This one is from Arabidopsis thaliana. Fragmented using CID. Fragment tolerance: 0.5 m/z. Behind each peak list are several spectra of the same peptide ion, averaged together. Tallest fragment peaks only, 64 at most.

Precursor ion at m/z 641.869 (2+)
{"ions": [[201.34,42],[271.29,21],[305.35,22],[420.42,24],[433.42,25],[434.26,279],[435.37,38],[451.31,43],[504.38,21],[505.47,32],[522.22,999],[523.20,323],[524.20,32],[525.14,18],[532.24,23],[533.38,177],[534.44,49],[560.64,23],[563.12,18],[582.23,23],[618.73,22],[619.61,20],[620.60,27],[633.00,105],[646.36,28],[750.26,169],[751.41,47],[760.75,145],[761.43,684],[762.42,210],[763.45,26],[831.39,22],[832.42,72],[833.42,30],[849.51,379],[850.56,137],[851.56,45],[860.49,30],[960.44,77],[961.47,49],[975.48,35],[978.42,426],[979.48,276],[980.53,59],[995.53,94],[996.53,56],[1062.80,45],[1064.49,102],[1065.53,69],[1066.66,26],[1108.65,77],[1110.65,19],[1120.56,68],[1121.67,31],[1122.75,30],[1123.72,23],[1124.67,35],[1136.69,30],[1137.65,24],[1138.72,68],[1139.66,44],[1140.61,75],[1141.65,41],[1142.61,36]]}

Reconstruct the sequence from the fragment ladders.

Precursor: m/z 641.869; charge: 2+; neutral mass: 1281.723 Da.

The y-ion series, read from the C-terminus, with a start of 19.018 (water plus a proton):
y ion 451.31: +432.29 = possibly K(+304.21)
y ion 522.22: +70.91 = A
y ion 750.26: +228.04 = a gap that could be D + L/I, or E + V, or M + P, or N + N
y ion 849.51: +99.25 = V
Interval from the last y ion to the full peptide (MH+): 433.22 = E with the terminal +304.21

Here is the b series, read from the N-terminus and starting from a proton (1.007):
b1 434.26: +433.25 = E with the terminal +304.21
b2 533.38: +99.12 = V
b3 646.36: +112.98 = L/I
b4 761.43: +115.07 = D
b ion 995.53: +234.10 = a gap of unknown composition
b ion 1108.65: +113.12 = L/I
Gap between the last b ion and the whole peptide (MH+, less water): 156.07 = R

From b 995.53, y 451.31 and the neutral mass: 163.10 = Y

Peptide match [iTRAQ8plex]-EVLDAYLR; calc. mass 1281.724 Da. Caveat: nothing in these steps tells L from I.

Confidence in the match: secure
Matched peaks:
434.26,b1
435.37,b1 M+1
451.31,y3
522.22,y4
523.20,y4 M+1
533.38,b2
534.44,b2 M+1
633.00,precursor-H2O(2+)
646.36,b3
750.26,y6
751.41,y6 M+1
761.43,b4
762.42,b4 M+1
831.39,y7-H2O
849.51,y7
850.56,y7 M+1
995.53,b6
996.53,b6 M+1
1108.65,b7